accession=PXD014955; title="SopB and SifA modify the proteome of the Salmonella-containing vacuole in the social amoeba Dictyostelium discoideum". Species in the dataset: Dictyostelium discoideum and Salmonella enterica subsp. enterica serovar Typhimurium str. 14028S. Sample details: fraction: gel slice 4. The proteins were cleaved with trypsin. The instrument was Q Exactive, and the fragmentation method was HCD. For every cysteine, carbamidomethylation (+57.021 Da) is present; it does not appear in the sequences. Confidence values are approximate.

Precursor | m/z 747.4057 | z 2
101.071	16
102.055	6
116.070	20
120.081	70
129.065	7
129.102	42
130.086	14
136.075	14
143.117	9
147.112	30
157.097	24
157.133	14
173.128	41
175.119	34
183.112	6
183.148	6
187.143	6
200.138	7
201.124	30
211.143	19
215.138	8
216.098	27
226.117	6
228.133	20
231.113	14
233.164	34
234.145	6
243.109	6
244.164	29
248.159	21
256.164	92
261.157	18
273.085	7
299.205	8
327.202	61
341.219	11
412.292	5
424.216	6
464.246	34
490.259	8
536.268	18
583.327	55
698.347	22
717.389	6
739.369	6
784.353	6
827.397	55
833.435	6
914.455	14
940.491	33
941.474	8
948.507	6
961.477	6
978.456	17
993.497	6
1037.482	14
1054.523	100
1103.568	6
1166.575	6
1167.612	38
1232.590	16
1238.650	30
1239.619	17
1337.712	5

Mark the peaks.
175.119  y1 +R
583.327  y5
827.397  y7 +ED
1054.523  y9 +NL
1167.612  y10 +I
1238.650  y11 +A
1337.712  y12 +V
157.097  b2 +GV
256.164  b3 +V
327.202  b4 +A
129.102  a2
299.205  a4
187.143  int(TI-CO)
200.138  int(IN-CO)
215.138  int(TI)
228.133  int(IN)
341.219  int(INL)
102.055  imm(E)

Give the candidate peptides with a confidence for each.
1. GVVAINLEDGTIHR (0.99)

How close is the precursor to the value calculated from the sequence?
With a calculated m/z of 747.4072, the error comes to -2.0 ppm.